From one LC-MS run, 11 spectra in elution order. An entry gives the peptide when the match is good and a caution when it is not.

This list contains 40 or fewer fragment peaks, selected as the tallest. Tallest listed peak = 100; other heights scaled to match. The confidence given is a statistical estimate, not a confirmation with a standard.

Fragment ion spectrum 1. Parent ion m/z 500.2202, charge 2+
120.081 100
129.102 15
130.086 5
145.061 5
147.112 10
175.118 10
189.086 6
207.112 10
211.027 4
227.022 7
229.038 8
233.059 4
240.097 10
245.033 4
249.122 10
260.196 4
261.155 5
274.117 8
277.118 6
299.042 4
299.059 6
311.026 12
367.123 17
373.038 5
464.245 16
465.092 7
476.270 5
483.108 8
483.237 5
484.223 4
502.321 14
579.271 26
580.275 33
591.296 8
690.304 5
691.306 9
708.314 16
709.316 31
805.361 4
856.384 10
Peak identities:
m/z 120.081: F immonium
m/z 145.061: b2
m/z 175.118: y1
m/z 274.117: b3-H2O
m/z 464.245: y4
m/z 579.271: y5
m/z 690.304: y6-H2O
m/z 708.314: y6
Peptide call: GSFEDSTTR
Estimated probability: 0.99
Modifications: none | Explained intensity: 39% | Bond coverage: 5 of 8

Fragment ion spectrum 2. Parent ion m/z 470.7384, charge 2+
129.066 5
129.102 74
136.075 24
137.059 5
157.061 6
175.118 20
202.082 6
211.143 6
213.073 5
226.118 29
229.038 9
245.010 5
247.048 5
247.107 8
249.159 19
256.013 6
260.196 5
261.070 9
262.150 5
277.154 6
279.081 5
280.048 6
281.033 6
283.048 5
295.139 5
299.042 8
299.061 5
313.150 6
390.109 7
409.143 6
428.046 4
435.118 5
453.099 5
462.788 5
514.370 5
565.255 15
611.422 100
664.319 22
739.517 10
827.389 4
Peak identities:
m/z 136.075: Y immonium
m/z 175.118: y1
m/z 249.159: a2
m/z 262.150: y2
m/z 277.154: b2
m/z 565.255: y5
m/z 664.319: y6
m/z 827.389: y7
Peptide call: LYVSSESR
Estimated probability: 0.99
Modifications: none | Explained intensity: 23% | Bond coverage: 5 of 7

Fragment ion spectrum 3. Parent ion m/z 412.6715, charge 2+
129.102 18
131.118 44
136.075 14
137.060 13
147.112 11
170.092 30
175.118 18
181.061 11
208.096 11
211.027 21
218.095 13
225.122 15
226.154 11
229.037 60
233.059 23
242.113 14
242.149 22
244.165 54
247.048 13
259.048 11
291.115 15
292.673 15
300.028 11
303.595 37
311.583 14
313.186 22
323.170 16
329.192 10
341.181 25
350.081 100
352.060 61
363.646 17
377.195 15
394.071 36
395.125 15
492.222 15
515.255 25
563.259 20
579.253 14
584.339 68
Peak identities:
m/z 175.118: y1
m/z 377.195: y3
m/z 492.222: y4
m/z 563.259: y5
Peptide call: NM(ox)ADAMR
Estimated probability: 0.90
Modifications: oxidation on M2 | Explained intensity: 7% | Bond coverage: 4 of 6

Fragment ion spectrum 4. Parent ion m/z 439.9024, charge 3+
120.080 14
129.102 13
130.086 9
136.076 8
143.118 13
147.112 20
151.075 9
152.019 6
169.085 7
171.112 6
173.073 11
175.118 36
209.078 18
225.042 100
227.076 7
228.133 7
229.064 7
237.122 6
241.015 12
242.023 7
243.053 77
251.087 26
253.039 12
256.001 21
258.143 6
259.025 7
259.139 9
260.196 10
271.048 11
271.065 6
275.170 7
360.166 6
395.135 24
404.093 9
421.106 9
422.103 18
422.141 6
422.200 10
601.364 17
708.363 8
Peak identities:
m/z 129.102: y1-H2O
m/z 130.086: y1-NH3
m/z 147.112: y1
m/z 260.196: y2
Peptide call: M(ox)TPPLLHHDLK
Estimated probability: 0.60
Also possible: KLVERC(cam)QEQK (prob. 0.15); anything else (prob. 0.25)
Another sequence also explains some of the peaks.

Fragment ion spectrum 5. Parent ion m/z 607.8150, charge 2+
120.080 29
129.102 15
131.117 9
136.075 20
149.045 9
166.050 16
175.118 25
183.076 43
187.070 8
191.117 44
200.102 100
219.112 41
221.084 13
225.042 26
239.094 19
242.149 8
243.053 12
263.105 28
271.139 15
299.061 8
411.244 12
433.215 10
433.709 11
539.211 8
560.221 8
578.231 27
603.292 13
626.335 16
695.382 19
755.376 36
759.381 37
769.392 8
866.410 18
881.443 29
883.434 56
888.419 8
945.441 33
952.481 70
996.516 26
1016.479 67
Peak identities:
m/z 120.080: F immonium
m/z 175.118: y1
m/z 191.117: a2
m/z 219.112: b2
m/z 411.244: y3
m/z 433.215: y7-H2O^2+
m/z 433.709: y7-NH3^2+
m/z 626.335: y5
m/z 755.376: y6
m/z 866.410: y7-NH3
m/z 883.434: y7
m/z 996.516: y8
Peptide call: AFLQENTHVR
Estimated probability: 0.99
Modifications: none | Explained intensity: 32% | Bond coverage: 6 of 9

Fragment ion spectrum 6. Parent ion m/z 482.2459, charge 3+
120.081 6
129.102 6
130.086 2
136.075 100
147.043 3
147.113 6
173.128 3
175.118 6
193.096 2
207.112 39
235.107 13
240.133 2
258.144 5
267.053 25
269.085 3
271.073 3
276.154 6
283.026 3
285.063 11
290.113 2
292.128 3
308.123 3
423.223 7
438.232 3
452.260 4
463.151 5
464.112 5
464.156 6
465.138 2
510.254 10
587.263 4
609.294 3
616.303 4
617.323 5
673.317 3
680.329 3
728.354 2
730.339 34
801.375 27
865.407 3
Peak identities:
m/z 175.118: y1
m/z 240.133: b2-H2O
m/z 258.144: b2
m/z 587.263: b5
m/z 617.323: y5
m/z 728.354: y6-NH3
Peptide call: KEEAEIQAELER
Estimated probability: 0.90
Modifications: none | Explained intensity: 6% | Bond coverage: 4 of 11

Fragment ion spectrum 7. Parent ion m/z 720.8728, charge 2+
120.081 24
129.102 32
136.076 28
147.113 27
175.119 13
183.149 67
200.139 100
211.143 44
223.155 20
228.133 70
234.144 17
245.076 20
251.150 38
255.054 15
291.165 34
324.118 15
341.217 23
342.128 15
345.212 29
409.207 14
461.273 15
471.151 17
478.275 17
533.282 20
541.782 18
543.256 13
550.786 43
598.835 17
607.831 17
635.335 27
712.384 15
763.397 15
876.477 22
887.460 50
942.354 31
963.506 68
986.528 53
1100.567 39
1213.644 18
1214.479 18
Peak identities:
m/z 129.102: y1-H2O
m/z 136.076: Y immonium
m/z 147.113: y1
m/z 245.076: b2
m/z 324.118: b3-H2O
m/z 342.128: b3
m/z 345.212: y3
m/z 543.256: int(YEIH)
m/z 598.835: y10^2+
m/z 887.460: y7
m/z 986.528: y8
Peptide call: EDPIVYEIHPTK
Estimated probability: 0.99
Modifications: none | Explained intensity: 25% | Bond coverage: 6 of 11
Likely co-fragmented peptide: NLLHSLQSSGIGSK (2+, m/z 720.89): b2 228.133, y2 234.144, y3 291.165, b3 341.217, y5 461.273, b4 478.275, y7 635.335, y8 763.397, y9 876.477, y10 963.506, y11 1100.567, y12 1213.644

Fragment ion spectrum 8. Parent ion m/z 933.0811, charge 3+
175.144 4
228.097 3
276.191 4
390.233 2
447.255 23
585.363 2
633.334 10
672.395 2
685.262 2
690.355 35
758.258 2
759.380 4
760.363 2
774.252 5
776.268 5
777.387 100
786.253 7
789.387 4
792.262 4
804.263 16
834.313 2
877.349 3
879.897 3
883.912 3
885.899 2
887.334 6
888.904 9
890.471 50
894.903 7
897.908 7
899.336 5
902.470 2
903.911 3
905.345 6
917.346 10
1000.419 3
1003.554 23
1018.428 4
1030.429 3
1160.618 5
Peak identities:
m/z 585.363: y5
m/z 672.395: y6
m/z 1160.618: y10
Peptide call: M(ox)DETGM(ox)VHC(cam)DTAVGTPDYISPEVLK
Estimated probability: 0.60
Also possible: anything else (prob. 0.40)

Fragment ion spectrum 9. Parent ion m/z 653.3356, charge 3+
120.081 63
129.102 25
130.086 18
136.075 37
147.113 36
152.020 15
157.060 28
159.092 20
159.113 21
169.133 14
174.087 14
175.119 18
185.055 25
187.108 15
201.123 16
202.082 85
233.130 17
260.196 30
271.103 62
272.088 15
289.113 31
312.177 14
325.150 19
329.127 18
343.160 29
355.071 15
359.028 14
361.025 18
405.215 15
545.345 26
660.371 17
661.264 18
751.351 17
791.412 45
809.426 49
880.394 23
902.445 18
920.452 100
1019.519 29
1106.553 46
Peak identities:
m/z 159.092: W immonium
m/z 175.119: y1
m/z 405.215: y7^2+
m/z 791.412: y14^2+
m/z 809.426: y7
Peptide call: STTSLSVSWSIPPPQQSR
Estimated probability: 0.60
Also possible: anything else (prob. 0.40)
Likely co-fragmented peptide: SNSVEMDWVLK (2+, m/z 654.32): y1 147.113, b2 202.082, y2 260.196, b3 289.113, y4 545.345, y5 660.371, y7 920.452, y8 1019.519, y9 1106.553

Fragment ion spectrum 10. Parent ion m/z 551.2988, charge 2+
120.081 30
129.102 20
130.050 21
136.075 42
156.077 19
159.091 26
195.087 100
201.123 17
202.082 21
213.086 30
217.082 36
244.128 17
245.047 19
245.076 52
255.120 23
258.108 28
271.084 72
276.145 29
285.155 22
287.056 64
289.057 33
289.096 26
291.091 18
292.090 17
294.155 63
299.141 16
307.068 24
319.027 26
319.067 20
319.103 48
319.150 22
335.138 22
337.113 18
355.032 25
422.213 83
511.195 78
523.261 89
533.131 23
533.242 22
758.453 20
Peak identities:
m/z 129.102: y1-H2O
m/z 159.091: W immonium
m/z 201.123: y2-NH3
m/z 217.082: a2
m/z 245.076: b2
m/z 758.453: y6
Peptide call: DEVIQWLAK
Estimated probability: 0.90
Modifications: none | Explained intensity: 12% | Bond coverage: 2 of 8

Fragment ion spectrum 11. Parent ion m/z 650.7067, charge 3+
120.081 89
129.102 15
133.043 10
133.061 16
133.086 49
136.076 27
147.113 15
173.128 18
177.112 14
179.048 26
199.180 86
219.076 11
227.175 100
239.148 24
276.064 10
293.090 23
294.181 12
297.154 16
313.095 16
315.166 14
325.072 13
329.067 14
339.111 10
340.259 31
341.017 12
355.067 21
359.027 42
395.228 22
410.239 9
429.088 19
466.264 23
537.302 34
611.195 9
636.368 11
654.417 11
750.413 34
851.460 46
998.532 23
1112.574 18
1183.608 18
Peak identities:
m/z 120.081: F immonium
m/z 129.102: y1-H2O
m/z 147.113: y1
m/z 199.180: a2
m/z 227.175: b2
m/z 294.181: y2
m/z 297.154: int(TNV-H2O)
m/z 315.166: int(TNV)
m/z 340.259: b3
m/z 395.228: y3
m/z 466.264: y4
m/z 537.302: y5
m/z 636.368: y6
m/z 654.417: b7
m/z 750.413: y7
m/z 851.460: y8
m/z 998.532: y9
m/z 1112.574: y10
m/z 1183.608: y11
Peptide call: ILIIGGSIANFTNVAATFK
Estimated probability: 0.99
Modifications: none | Explained intensity: 61% | Bond coverage: 14 of 18

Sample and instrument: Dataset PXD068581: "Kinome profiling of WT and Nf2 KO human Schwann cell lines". This one is from Homo sapiens. Sample conditions: strain: hTERT ipn02.3 2lambda Schwann cell line; material: cultured Schwann cells; genotype: NF2 knockout; clone: NF2 knockout clone 3; medium: DMEM with 10% fetal bovine serum; extract: multiplexed kinase inhibitor bead (MIB) enrichment. The peptides result from digestion with trypsin. MS/MS on Q Exactive HF, fragmentation by HCD.